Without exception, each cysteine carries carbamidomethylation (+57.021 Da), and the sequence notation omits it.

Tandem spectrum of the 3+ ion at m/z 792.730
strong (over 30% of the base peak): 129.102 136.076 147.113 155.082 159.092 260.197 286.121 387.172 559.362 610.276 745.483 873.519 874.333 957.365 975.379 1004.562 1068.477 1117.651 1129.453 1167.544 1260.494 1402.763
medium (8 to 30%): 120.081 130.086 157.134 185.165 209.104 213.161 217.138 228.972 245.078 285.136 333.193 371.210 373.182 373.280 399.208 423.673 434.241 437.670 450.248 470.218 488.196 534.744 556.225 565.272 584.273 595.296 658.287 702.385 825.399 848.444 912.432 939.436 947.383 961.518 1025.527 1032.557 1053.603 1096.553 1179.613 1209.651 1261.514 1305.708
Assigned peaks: y1 (147.113), y2 (333.193), y3 (434.241), y6 (825.399), y7 (912.432), y8 (1025.527), y9 (1096.553), y10 (1209.651), b2 (285.136), b5 (595.296), b8 (939.436), b8(2+) (470.218), b9 (1068.477), b9(2+) (534.744), b10 (1167.544), b10(2+) (584.273), y1-H2O (129.102), y1-NH3 (130.086), y8-CH4SO (961.518), y9-CH4SO (1032.557), imm. F (120.081), imm. W (159.092)
Leading candidate: FHPNVTQDEVIALSM[Oxidation]IMTWK
How sure: 0.75
Next best: FHPNVTQDEVIALSMIM[Oxidation]TWK (prob. 0.25)
Same sequence; the site is what is uncertain.
Observed mass: 2375.168 Da

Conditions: Proteolysis was carried out with trypsin. MS/MS on Orbitrap Exploris 480, fragmentation by HCD.